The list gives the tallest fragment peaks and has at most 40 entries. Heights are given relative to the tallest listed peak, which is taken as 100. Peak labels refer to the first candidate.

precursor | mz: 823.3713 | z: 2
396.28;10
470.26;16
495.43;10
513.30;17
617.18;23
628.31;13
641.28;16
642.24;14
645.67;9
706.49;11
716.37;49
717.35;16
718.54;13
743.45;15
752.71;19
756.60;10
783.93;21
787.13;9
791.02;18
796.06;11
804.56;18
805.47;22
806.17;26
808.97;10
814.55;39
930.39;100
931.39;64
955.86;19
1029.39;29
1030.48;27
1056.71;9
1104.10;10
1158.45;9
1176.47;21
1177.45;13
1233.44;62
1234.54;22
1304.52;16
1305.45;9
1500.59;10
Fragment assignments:
930.39 y7
1233.44 y10 +GM[Oxidation]V
1304.52 y11 +A
716.37 b8
743.45 y13-H2O^2+
396.28 b5-NH3
470.26 y3 or b6
617.18 b7 or y4
1029.39 y8 or b11
1158.45 b12-H2O or y9-H2O
1176.47 y9 or b12
814.55 precursor-H2O^2+
717.35 b8 isotope
931.39 y7 isotope
1234.54 y10 isotope
1305.45 y11 isotope
Putative peptide: AAQAAGM[Oxidation]VPDTFYC[Carbamidomethyl]K
Conf.: very strong
PTMs: oxidation on M7 and carbamidomethylation on C14 | Calculated monoisotopic mass: 1644.7276 Da | Error: +0.3 ppm | Cleavages seen: 3 of 14 | Source protein: Aminotransferase class I/classII large domain-containing protein (KP509_02G073800, A0A8T2VFF9) | Protein positions: 440-454 | Species: Ceratopteris richardii | Observed mass: 1644.728 Da

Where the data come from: Sample source (organism): Ceratopteris richardii. Sample details: run type: fraction series; material: frond extract; extract: native extract, size exclusion chromatography. Cleavage enzyme: trypsin. The instrument in this experiment was Orbitrap Fusion. The fragment scans are low resolution (about ±0.5 m/z).